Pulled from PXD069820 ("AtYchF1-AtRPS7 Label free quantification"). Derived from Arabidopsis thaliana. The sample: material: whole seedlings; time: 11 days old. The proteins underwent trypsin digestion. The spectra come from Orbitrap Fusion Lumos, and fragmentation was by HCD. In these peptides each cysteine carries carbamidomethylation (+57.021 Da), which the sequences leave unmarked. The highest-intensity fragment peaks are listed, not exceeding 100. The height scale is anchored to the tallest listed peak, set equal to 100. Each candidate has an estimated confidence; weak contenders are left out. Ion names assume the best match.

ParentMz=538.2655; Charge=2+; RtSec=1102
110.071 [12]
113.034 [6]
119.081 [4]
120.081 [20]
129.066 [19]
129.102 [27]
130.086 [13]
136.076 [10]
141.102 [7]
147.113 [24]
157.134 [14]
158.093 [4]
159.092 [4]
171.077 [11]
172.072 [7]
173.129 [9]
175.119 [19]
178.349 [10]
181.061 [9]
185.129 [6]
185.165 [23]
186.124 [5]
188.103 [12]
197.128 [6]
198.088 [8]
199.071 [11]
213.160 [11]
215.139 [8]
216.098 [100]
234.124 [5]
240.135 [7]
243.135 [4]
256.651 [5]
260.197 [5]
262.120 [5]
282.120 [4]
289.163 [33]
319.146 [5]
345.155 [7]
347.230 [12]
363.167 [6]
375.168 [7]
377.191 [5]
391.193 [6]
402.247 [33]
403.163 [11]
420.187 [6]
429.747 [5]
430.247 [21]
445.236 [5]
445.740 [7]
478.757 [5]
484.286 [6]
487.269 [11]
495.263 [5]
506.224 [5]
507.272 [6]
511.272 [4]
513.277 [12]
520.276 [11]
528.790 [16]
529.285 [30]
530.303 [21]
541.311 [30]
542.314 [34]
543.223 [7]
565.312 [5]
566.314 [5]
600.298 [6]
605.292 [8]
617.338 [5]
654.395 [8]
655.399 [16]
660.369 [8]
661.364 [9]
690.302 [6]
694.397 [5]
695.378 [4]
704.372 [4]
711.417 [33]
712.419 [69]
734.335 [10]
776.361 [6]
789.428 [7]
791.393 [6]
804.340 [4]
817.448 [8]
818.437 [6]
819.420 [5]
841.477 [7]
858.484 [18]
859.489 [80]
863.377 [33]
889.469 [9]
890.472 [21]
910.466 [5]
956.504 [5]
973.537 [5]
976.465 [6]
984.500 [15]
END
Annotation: 175.119 is y1, 391.193 is y3, 506.224 is y4, 605.292 is y5, 734.335 is y6, 863.377 is y7, 976.465 is y8, 213.160 is b2, 158.093 is y1-17, 185.165 is a2
Candidate sequences:
1) VLEEVDTDR [probable, 90%]
PTMs: none; Calculated monoisotopic mass: 1074.5193 Da; Precursor error: -2.7 ppm; Matched intensity: 10%; Bond coverage: 7 of 8; Protein: Probable calcium-binding protein CML27 (CML27, Q9LE22); Position in protein: 63-71; Organism: Arabidopsis thaliana; Measured neutral mass: 1074.516 Da; Order not shown by the fragments: T7-D8
Probably co-isolated: TNFGIGHSIK/2 at m/z 537.29, with 147.113 is y1, 216.098 is b2, 260.197 is y2, 347.230 is y3, 363.167 is b3, 420.187 is b4, 541.311 is y5, 654.395 is y6, 711.417 is y7, 858.484 is y8